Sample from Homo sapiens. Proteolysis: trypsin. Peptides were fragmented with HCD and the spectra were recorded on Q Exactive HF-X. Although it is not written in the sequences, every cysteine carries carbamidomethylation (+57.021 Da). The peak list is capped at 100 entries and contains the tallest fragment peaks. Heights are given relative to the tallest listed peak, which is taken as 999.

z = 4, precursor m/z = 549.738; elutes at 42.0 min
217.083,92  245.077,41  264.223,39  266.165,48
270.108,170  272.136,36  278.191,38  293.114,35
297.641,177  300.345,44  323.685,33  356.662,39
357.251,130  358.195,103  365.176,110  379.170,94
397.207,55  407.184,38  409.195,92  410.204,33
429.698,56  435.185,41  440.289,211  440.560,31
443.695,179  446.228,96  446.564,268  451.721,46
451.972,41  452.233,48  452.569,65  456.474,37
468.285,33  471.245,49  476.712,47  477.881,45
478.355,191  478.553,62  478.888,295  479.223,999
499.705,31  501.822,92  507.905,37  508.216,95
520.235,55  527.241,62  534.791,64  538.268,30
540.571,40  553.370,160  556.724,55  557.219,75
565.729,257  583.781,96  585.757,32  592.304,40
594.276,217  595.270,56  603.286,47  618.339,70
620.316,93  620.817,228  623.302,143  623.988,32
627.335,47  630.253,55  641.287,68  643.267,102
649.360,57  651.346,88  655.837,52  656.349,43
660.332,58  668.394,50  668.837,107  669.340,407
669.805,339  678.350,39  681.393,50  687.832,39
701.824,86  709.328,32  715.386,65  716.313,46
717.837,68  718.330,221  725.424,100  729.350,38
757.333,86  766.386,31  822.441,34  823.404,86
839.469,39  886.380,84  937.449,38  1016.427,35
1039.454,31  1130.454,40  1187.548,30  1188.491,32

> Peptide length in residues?
Length: 18 residues.

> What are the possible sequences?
{"RDHANYEEDENGDIT(+79.97)PIK": "99%"}

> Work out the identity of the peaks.
357.251,y3
538.268,y4
651.346,y5
823.404,y7
937.449,y8
272.136,b2
409.195,b3
594.276,b5
297.641,b5++
757.333,b6
379.170,b6++
886.380,b7
443.695,b7++
508.216,b8++
1130.454,b9
565.729,b9++
630.253,b10++
440.289,y4-H3PO4
553.370,y5-H3PO4
668.394,y6-H3PO4
725.424,y7-H3PO4
839.469,y8-H3PO4
435.185,b7-NH3++
499.705,b8-NH3++
556.724,b9-H2O++
557.219,b9-NH3++

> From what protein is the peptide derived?
M-phase phosphoprotein 6 (MPHOSPH6, Q99547), residues 133 to 150.